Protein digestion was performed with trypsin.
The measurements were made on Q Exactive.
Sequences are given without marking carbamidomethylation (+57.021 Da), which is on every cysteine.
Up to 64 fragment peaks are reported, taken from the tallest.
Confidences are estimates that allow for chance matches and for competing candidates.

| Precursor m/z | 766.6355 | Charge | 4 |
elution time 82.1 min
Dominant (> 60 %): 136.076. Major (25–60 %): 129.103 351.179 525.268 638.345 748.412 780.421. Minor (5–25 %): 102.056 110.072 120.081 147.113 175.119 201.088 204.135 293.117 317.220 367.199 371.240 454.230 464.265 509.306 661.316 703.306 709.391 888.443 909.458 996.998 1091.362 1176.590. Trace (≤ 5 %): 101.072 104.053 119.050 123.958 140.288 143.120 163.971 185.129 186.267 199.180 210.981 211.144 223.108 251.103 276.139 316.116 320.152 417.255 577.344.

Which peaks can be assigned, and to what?
136.076 -> imm Y | 129.103 -> y1-H2O | 525.268 -> y5 | 748.412 -> b7 | 351.179 -> b3 | 780.421 -> y8 | 638.345 -> y6 | 367.199 -> y3 | 204.135 -> y2 | 454.230 -> y4 | 102.056 -> imm E | 464.265 -> b4 | 110.072 -> imm H | 709.391 -> y7 | 147.113 -> y1 | 1176.590 -> b11 | 201.088 -> internal AE | 909.458 -> y9 | 577.344 -> b5 | 251.103 -> internal SY | 185.129 -> internal LA | 316.116 -> internal AED | 223.108 -> internal SY-CO

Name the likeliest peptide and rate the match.
NVHILNGLAEDLVKECADYEAAIASYGK, probability 0.99

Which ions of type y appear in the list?
y1, y2, y3, y4, y5, y6, y7, y8 and y9.

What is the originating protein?
Glucosamine-6-phosphate deaminase (nagB, A0A0B7GPS1, Treponema phagedenis), residues 103 to 130.

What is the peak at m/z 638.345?
That's y6 at m/z 638.345, in other words the last 6 residues (IASYGK), charge 1+.